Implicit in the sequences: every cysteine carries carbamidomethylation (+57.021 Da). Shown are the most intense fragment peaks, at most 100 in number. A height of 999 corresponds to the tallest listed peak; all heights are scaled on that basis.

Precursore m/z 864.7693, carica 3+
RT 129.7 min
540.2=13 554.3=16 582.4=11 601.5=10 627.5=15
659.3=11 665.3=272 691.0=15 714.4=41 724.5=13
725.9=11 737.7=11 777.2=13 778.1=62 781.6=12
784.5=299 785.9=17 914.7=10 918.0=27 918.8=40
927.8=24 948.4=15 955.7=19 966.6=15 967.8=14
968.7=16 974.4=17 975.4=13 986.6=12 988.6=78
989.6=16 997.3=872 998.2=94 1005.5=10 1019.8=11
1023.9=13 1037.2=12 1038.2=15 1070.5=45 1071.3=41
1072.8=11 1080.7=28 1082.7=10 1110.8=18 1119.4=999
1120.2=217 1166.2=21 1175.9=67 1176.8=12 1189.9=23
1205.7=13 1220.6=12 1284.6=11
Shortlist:
#1 ELLPFPCEIIEGDLNAGPLHDSR - near certain
Monoisotopic mass: 2591.2690 Da; Bond coverage: 5 of 22; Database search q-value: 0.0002; Protein match: Cell division inhibitor SULA (sulA, Q6ML18); Location: 39-61; Species: Bdellovibrio bacteriovorus
Ion assignments:
- 665.3: y18+++
- 784.5: y21+++
- 997.3: y18++
- 1070.5: y19++
- 1119.4: y20++
- 1166.2: b21++
- 1175.9: y21++

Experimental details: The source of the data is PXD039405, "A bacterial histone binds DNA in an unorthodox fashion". Conditions of this sample: organism: Bdellovibrio bacteriovorus; material: cells; extract: sucrose gradient top fraction (soluble cytosolic proteins); method: LTQ Orbitrap Velos, CID, 120 min stepped gradient. Peptides were generated by digestion with trypsin. Fragmentation | CID. Fragment m/z values are accurate only to about 0.5.